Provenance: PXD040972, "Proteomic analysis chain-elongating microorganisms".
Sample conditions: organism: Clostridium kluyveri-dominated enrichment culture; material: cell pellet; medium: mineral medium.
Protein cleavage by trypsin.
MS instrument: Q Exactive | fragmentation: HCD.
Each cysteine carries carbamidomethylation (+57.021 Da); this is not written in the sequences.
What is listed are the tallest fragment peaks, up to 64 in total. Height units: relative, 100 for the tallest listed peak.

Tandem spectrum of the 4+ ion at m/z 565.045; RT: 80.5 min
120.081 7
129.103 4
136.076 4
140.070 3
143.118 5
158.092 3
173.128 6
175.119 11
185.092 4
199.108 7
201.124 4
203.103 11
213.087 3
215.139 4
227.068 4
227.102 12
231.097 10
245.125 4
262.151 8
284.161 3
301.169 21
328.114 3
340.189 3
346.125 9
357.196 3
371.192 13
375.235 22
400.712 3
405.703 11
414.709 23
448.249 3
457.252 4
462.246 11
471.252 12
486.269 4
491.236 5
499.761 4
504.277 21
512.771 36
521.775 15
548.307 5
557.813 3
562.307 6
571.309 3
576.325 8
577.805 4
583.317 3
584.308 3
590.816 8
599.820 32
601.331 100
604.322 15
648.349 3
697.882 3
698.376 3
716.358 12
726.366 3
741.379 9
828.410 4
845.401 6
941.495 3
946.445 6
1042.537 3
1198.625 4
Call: RGYNIHSLTVGITEDPEISR, almost certain, 99%
Chemical formula: C97H157N29O33 | Monoisotopic mass: 2256.1499 Da | Backbone bonds with an ion: 16 of 19 | Measured neutral mass: 2256.151 Da
Peak identities: 175.12 y1; 262.15 y2; 375.24 y3; 504.28 y4; 601.33 y5; 301.17 y5^2; 716.36 y6; 845.40 y7; 946.45 y8; 491.24 b4; 604.32 b5; 741.38 b6; 371.19 b6^2; 828.41 b7; 414.71 b7^2; 941.50 b8; 471.25 b8^2; 1042.54 b9; 521.78 b9^2; 571.31 b10^2; 1198.63 b11; 599.82 b11^2; 158.09 y1-NH3; 245.13 y2-NH3; 486.27 y4-H2O; 583.32 y5-H2O; 584.31 y5-NH3; 405.70 b7-H2O^2; 462.25 b8-H2O^2; 512.77 b9-H2O^2; 562.31 b10-H2O^2; 590.82 b11-H2O^2; 697.88 b13-H2O^2; 698.38 b13-NH3^2; 576.33 a5; 173.13 internal-SL-CO; 185.09 internal-DP-CO; 199.11 internal-PE-CO; 201.12 internal-SL; 203.10 internal-TE-CO; 213.09 internal-DP; 215.14 internal-LT; 227.10 internal-PE; 231.10 internal-TE; 328.11 internal-TED-H2O; 340.19 internal-PEI; 346.13 internal-TED; 136.08 Imm-Y